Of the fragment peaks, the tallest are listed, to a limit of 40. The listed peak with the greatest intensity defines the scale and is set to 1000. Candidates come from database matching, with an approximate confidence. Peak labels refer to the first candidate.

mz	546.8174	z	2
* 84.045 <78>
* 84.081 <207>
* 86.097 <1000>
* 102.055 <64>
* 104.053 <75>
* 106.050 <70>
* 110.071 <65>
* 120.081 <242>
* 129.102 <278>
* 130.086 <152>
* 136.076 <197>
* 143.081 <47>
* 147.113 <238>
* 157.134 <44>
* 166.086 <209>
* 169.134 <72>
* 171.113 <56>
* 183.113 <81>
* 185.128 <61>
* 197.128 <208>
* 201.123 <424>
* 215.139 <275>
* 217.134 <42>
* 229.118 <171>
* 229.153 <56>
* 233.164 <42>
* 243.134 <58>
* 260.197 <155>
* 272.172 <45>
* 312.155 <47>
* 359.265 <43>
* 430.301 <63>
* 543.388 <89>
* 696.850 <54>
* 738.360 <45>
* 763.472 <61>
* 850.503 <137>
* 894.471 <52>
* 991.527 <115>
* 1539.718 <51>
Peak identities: y1 (147.113); y2 (260.197); y3 (359.265); y4 (430.301); y5 (543.388); y7 (763.472); y8 (850.503); b2 (243.134); y1-18 (129.102); y1-17 (130.086); b3-18 (312.155); a1 (102.055); a2 (215.139); int(IA-28) (157.134); int(AV) (171.113); int(LS-18) (183.113); int(IA) (185.128); int(LS) (201.123); Imm-E-18 (84.045); Imm-K-17 (84.081); Imm-L/I (86.097); Imm-Y (136.076)
Peptide: ELSGYIAVLK - firm
Formula: C51H85N11O15; Precursor error: -2.2 ppm; Intensity explained: 70%; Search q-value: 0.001; Source protein: Ferritin (NEMVEDRAFT_v1g191126, A7SLM6); Taxon: Nematostella vectensis; Neutral mass: 1091.620 Da; Residues the ladder does not order: E1-L2, G4-Y5

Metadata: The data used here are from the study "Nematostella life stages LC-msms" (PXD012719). Source species: Nematostella vectensis. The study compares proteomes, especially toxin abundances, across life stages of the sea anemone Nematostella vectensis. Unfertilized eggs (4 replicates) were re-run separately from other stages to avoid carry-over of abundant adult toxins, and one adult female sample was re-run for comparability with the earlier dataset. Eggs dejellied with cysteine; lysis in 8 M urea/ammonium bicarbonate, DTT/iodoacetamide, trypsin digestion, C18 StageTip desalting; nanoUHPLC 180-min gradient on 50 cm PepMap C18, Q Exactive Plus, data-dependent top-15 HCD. Proteolytic enzyme: trypsin. Peaks come from MaxQuant's processed lists, in which most multiply charged fragments are given as 1+.